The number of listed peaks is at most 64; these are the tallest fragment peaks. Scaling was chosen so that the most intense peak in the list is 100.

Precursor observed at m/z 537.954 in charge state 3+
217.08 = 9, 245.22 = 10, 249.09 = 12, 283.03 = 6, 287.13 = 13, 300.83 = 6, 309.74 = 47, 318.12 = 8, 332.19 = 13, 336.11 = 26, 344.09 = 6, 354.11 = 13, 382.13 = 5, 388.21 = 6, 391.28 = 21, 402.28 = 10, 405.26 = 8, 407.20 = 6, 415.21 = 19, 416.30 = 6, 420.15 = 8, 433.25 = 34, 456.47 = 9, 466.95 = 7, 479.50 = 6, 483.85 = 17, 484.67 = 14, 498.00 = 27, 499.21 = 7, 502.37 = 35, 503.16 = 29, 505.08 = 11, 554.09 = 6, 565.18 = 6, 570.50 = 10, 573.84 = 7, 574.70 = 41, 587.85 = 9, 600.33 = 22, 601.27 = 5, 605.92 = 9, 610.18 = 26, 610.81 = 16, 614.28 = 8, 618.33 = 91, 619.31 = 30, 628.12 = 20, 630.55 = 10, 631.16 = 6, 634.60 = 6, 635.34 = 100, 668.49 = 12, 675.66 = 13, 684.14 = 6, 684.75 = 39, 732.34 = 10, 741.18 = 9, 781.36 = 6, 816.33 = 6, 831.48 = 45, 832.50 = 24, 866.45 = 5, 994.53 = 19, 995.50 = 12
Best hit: MLVKPYVYPTSGKE 99%
PTMs: none | Calculated mass: 1610.8378 Da | Bond coverage: 7 of 13 | Protein match: ATPase get3 (get3, Q9P7F8)
Labelled peaks:
217.08 = 9 "a2", 245.22 = 10 "b2", 249.09 = 12 "n/a", 283.03 = 6 "n/a", 287.13 = 13 "n/a", 300.83 = 6 "n/a", 309.74 = 47 "y6++", 318.12 = 8 "n/a", 332.19 = 13 "n/a", 336.11 = 26 "n/a", 344.09 = 6 "b3", 354.11 = 13 "n/a", 382.13 = 5 "y7-H2O++", 388.21 = 6 "n/a", 391.28 = 21 "y7++", 402.28 = 10 "y4-H2O", 405.26 = 8 "n/a", 407.20 = 6 "b7-H2O++", 415.21 = 19 "n/a", 416.30 = 6 "n/a", 420.15 = 8 "y4", 433.25 = 34 "n/a", 456.47 = 9 "n/a", 466.95 = 7 "n/a", 479.50 = 6 "n/a", 483.85 = 17 "n/a", 484.67 = 14 "n/a", 498.00 = 27 "b8++", 499.21 = 7 "n/a", 502.37 = 35 "n/a", 503.16 = 29 "n/a", 505.08 = 11 "n/a", 554.09 = 6 "n/a", 565.18 = 6 "n/a", 570.50 = 10 "n/a", 573.84 = 7 "n/a", 574.70 = 41 "n/a", 587.85 = 9 "b10-H2O++", 600.33 = 22 "y6-H2O", 601.27 = 5 "n/a", 605.92 = 9 "n/a", 610.18 = 26 "n/a", 610.81 = 16 "n/a", 614.28 = 8 "n/a", 618.33 = 91 "y6", 619.31 = 30 "y6 13C", 628.12 = 20 "n/a", 630.55 = 10 "n/a", 631.16 = 6 "n/a", 634.60 = 6 "n/a", 635.34 = 100 "n/a", 668.49 = 12 "n/a", 675.66 = 13 "n/a", 684.14 = 6 "n/a", 684.75 = 39 "y12++", 732.34 = 10 "b6", 741.18 = 9 "y13++", 781.36 = 6 "y7", 816.33 = 6 "n/a", 831.48 = 45 "b7", 832.50 = 24 "b7 13C", 866.45 = 5 "n/a", 994.53 = 19 "b8", 995.50 = 12 "b8 13C"

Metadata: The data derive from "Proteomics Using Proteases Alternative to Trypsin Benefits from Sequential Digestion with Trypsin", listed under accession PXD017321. The origin of the sample is Schizosaccharomyces pombe OY26. The study compares proteases alternative to trypsin (elastase, AspN, GluC, chymotrypsin, proteinase K), alone or in sequential digestion with trypsin, for protein identification and sequence coverage in fission yeast whole cell lysates. The runs deposited here are replicate digests of one lysate with AspN or GluC. Experimental condition: strain: oy26; material: whole cell lysate; extract: in-gel digest with GluC. The proteins had been digested by Glu-C. Instrument: LTQ Orbitrap Elite, CID. The fragment scans are low resolution (about ±0.5 m/z).